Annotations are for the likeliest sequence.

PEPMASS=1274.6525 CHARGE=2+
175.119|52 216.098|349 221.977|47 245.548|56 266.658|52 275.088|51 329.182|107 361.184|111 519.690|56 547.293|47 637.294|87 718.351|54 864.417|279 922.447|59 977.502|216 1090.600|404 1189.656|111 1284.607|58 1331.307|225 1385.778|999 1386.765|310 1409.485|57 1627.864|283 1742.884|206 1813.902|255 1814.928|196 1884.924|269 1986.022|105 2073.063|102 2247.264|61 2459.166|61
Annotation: 175.12: y1 +R; 361.18: y3 +GE; 637.29: y5 +FE; 864.42: y7 +QV; 977.50: y8 +I; 1090.60: y9 +L; 1189.66: y10 +V; 1385.78: y12 +PV; 1627.86: y14 +NQ; 1742.88: y15 +D; 1986.02: y18 +TAA; 2073.06: y19 +S; 216.10: b2 +SQ; 329.18: b3 +I; 718.35: b7-NH3
Peptide candidates:
- SQIFSTAADNQPVVLIQVFEGER 0.99
Mods: none
Precursor mass error: -2.5 ppm
Bonds covered: 14 of 22
Residues whose order the peaks leave open: S1-Q2, T6-A8, N10-Q11, P12-V13, Q17-V18, F19-E20, G21-E22

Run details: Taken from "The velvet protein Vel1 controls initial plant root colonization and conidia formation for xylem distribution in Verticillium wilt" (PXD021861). This one is from Verticillium dahliae JR2. The study characterises the four velvet proteins of the plant-pathogenic fungus Verticillium dahliae (Vel1, Vel2, Vel3, Vos1) in development, secondary metabolism and tomato infection. For the proteomics part, GFP-tagged velvet proteins were affinity-purified from vegetative mycelium with GFP-Trap beads and compared with free GFP and wild-type controls to find interaction partners. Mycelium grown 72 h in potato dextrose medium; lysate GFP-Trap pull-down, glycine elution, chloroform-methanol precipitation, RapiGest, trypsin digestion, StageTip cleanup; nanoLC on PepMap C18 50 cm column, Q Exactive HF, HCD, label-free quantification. Conditions of this sample: strain: JR2; material: mycelium; medium: potato dextrose medium; time: 72 h growth; extract: GFP-Trap affinity pull-down. Proteins were subjected to digestion with trypsin. Note that the instrument was Q Exactive HF. Peaks come from MaxQuant's processed lists, in which most multiply charged fragments are given as 1+.